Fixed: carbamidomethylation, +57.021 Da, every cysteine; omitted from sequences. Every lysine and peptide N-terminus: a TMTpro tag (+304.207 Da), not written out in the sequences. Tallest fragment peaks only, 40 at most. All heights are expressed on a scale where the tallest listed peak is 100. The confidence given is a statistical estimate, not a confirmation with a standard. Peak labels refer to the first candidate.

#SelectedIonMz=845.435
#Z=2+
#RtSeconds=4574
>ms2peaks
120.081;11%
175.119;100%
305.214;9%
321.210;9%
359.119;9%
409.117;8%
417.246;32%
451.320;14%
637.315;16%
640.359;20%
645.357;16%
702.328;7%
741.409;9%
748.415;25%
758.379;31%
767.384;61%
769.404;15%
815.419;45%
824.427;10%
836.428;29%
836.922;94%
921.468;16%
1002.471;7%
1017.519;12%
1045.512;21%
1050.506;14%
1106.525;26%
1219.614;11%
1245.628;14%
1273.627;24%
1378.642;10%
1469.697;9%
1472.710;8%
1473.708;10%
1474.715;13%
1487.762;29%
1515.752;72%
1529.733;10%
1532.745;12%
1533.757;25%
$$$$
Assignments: y1 +R (175.119), y3 +LE (417.246), y5 +VE (645.357), y7 +FE (921.468), y8 +E (1050.506), b3 +IAE[Cation:Na] (640.359), b4 +E (769.404), b6 +FE (1045.512), b8 +VE (1273.627), b10 +LE (1515.752), a4 (741.409), a6 (1017.519), a8 (1245.628), a10 (1487.762), p-H2O²⁺ (836.428), p-NH3²⁺ (836.922), F immonium (120.081), tag ion (305.214)
ID: IAEEFEVELER + a sodium ion in place of a proton (+21.982 Da) (site open)
Estimated probability: 90%
Measured neutral mass: 1688.855 Da

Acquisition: In terms of species, the sample is from Mus musculus. Experimental condition: extract: streptavidin-enriched biotinylated proteins; fraction: fraction 1. Cleavage enzyme: trypsin. The technique used to fragment the peptides was HCD.